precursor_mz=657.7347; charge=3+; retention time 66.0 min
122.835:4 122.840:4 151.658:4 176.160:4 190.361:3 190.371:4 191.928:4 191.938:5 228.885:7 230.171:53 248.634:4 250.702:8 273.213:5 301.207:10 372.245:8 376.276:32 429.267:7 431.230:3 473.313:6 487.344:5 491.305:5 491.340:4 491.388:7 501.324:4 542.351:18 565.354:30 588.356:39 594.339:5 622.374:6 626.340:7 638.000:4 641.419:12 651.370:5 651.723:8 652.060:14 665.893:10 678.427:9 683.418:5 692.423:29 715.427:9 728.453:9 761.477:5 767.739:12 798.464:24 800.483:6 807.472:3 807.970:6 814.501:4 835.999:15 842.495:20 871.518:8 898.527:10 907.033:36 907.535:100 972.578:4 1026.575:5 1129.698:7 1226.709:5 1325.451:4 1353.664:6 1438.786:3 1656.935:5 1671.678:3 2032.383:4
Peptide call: [+229.1629]-AAGLVSNPSK[+229.1629]PDK[+229.1629] (99%)
PTMs: a TMT 6/10/11-plex tag on the N-terminus, a TMT 6/10/11-plex tag on K10 and a TMT 6/10/11-plex tag on K13; Chemical formula: C79[13C]12H154N19[15N]3O25; Precursor error: +2.7 ppm; Bonds covered: 11 of 12; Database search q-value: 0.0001; Order taken from the database: P8-S9
Ion assignments: 376.28 [y1], 491.31 [y2], 588.36 [y3], 473.31 [y4^2], 1129.70 [y6], 565.35 [y6^2], 622.37 [y7^2], 665.89 [y8^2], 715.43 [y9^2], 800.48 [y11^2], 836.00 [y12^2], 301.21 [b1], 372.25 [b2], 429.27 [b3], 542.35 [b4], 641.42 [b5], 728.45 [b6], 842.50 [b7], 1026.58 [b9], 692.42 [b10^2], 798.46 [b12^2], 1226.71 [y7-NH3], 683.42 [b10-H2O^2], 273.21 [a1], 814.50 [a7], 652.06 [precursor-NH3^3], 230.17 [intact tag]

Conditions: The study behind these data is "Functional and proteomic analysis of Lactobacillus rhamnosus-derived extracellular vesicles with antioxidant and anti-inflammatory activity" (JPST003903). Sampled organism(s): Lacticaseibacillus rhamnosus. Protein digestion was performed with trypsin. Spectra were acquired by HCD fragmentation.